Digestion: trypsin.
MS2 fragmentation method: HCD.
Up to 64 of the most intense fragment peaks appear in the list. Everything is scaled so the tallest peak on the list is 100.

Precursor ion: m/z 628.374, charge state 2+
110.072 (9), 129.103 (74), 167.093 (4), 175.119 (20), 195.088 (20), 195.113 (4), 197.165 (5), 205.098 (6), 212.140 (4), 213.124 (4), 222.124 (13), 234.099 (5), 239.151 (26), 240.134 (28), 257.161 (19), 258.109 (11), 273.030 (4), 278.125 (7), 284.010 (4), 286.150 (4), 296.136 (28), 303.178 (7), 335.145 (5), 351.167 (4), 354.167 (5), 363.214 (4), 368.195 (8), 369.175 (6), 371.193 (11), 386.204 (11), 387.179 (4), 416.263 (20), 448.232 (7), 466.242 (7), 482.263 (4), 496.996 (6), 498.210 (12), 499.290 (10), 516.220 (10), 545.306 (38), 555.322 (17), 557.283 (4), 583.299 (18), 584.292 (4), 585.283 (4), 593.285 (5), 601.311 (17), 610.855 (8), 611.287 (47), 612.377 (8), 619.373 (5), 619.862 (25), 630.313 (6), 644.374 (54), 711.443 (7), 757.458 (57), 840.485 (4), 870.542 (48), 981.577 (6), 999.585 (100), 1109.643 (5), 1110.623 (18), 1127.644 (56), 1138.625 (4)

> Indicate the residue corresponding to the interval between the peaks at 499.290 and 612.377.
Gap: 113.087 | Match: leucine or isoleucine (L/I) | Residue mass: 113.084

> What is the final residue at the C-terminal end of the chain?
Residue: arginine (R).

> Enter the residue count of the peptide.
It contains 10 residues.

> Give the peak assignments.
- 175.119: y1
- 303.178: y2
- 416.263: y3
- 545.306: y4
- 644.374: y5
- 757.458: y6
- 870.542: y7
- 999.585: y8
- 1127.644: y9
- 257.161: b2
- 386.204: b3
- 499.290: b4
- 612.377: b5
- 711.443: b6
- 840.485: b7
- 286.150: y2-NH3
- 981.577: y8-H2O
- 1109.643: y9-H2O
- 1110.623: y9-NH3
- 555.322: y9-H2O++
- 239.151: b2-H2O
- 240.134: b2-NH3
- 368.195: b3-H2O
- 369.175: b3-NH3
- 482.263: b4-NH3
- 619.373: precursor-H2O++
- 619.862: precursor-NH3++
- 258.109: internal QE
- 371.193: internal QEL

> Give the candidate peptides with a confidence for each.
KQELLVEIQR (prob. 0.99)

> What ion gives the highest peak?
The ion at m/z 999.585 is y8, corresponding to the last 8 residues (ELLVEIQR), charge 1+.

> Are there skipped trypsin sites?
Yes; the enzyme missed 1, after K1.

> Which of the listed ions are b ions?
b2, b3, b4, b5, b6 and b7.

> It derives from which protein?
Cytohesin-2 (CYTH2, Q99418), residues 26 to 35.